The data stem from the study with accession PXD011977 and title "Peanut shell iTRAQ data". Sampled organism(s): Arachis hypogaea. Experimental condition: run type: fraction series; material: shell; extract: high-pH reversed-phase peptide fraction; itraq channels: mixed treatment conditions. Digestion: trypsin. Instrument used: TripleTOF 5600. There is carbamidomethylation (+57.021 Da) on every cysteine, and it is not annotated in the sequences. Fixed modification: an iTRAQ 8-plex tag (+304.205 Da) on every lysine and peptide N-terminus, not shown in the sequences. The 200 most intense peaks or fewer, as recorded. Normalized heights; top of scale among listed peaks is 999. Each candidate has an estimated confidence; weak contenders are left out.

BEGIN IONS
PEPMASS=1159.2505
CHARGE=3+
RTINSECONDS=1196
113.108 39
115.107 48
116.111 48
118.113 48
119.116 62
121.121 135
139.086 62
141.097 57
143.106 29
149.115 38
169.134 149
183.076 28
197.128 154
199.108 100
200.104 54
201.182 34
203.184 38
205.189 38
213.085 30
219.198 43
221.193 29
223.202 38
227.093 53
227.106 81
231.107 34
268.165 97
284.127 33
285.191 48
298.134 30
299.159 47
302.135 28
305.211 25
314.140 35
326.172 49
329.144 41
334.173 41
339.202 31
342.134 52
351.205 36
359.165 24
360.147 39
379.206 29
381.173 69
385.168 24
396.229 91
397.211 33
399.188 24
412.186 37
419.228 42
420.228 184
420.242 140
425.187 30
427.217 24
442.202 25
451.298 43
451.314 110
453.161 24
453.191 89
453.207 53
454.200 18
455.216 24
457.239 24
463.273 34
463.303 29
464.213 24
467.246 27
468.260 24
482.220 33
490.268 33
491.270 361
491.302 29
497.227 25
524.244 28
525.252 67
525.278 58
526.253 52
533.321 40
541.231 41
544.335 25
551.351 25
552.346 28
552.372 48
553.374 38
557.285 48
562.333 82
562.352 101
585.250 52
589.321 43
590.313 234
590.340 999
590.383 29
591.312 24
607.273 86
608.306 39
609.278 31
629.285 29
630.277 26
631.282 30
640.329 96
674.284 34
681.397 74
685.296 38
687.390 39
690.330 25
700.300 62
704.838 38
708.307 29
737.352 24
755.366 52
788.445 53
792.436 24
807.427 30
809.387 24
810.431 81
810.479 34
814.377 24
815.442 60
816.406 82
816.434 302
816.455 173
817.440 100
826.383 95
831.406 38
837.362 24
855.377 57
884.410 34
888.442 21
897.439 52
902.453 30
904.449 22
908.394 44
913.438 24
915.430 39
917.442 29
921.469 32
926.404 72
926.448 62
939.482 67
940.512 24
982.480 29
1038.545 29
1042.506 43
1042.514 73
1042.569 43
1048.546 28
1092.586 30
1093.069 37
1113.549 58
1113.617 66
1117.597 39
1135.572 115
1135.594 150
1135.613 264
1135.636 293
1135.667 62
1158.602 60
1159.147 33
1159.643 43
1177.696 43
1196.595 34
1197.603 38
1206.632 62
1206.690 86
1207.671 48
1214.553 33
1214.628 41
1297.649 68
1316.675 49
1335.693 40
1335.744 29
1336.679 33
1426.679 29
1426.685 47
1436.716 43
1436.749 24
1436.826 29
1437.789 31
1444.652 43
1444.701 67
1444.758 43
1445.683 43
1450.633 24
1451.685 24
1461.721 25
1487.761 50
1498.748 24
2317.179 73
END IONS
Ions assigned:
m/z 451.314: y1
m/z 552.372: y2
m/z 681.397: y3
m/z 810.431: y4
m/z 939.482: y5
m/z 1038.545: y6
m/z 1135.613: y7
m/z 1206.632: y8
m/z 1335.693: y9
m/z 1436.716: y10
m/z 420.242: b1
m/z 491.270: b2
m/z 590.340: b3
m/z 687.390: b4
m/z 816.434: b5
m/z 1042.514: b7
m/z 1113.549: b8
m/z 1214.628: b9
m/z 1444.701: b11
m/z 792.436: y4-H2O
m/z 397.211: y4-NH3(2+)
m/z 921.469: y5-H2O
m/z 1117.597: y7-H2O
m/z 1196.595: b9-H2O
m/z 1297.649: b10-H2O
m/z 1426.685: b11-H2O
m/z 463.273: a2
m/z 562.352: a3
m/z 788.445: a5
m/z 268.165: int(AVP)
m/z 329.144: int(AQE)
m/z 339.202: int(APVA)
m/z 453.191: int(PEPE)
m/z 685.296: int(PVEEET)
m/z 305.211: whole tag
m/z 113.108: reporter ion
m/z 115.107: reporter ion
m/z 116.111: reporter ion
m/z 118.113: reporter ion
m/z 119.116: reporter ion
m/z 121.121: reporter ion
m/z 817.440: b5 13C
m/z 1197.603: b9-H2O 13C
Candidate peptides:
1. DAVPEPEATTEAPVAQETEAPVEEETK, near certain
Molecular formula: C135[13C]14H239N35[15N]2O57 | Calculated mass: 3474.7351 Da | Mass error: -1.6 ppm | Backbone bonds with an ion: 19 of 26 | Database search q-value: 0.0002